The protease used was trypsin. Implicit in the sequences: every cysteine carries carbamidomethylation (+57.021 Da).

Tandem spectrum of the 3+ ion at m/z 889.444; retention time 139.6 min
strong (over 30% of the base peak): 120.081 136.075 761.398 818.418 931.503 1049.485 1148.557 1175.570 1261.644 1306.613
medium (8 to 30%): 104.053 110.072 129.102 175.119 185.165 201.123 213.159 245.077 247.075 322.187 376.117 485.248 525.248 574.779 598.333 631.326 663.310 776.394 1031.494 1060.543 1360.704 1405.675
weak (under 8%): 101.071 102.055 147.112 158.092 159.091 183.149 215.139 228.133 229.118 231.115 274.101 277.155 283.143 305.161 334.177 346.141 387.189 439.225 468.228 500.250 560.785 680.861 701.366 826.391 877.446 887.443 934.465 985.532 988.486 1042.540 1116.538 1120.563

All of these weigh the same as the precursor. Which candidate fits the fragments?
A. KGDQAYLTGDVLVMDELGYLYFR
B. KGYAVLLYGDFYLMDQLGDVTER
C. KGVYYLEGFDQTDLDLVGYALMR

Option: A; peptide: KGDQAYLTGDVLVMDELGYLYFR.

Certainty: 99%
Peak annotations:
101.071,imm Q
102.055,imm E
104.053,imm M
120.081,imm F
136.075,imm Y
158.092,y1-NH3
175.119,y1
185.165,internal VL-CO
213.159,internal VL
215.139,internal LT
231.115,internal VM
245.077,internal DE
247.075,internal MD
274.101,internal TGD
277.155,internal YL
283.143,b3-H2O
305.161,y2-NH3
322.187,y2
334.177,internal LGY
346.141,internal VMD
376.117,internal MDE
387.189,internal LTGD
439.225,b8++
468.228,y3-NH3
485.248,y3
500.250,b5
525.248,b10++
574.779,b11++
598.333,y4
631.326,b12++
663.310,b6
680.861,b13++
761.398,y5
776.394,b7
818.418,y6
877.446,b8
931.503,y7
934.465,b9
1042.540,y8-H2O
1049.485,b10
1060.543,y8
1120.563,a11
1148.557,b11
1175.570,y9
1261.644,b12
1306.613,y10
1360.704,b13
1405.675,y11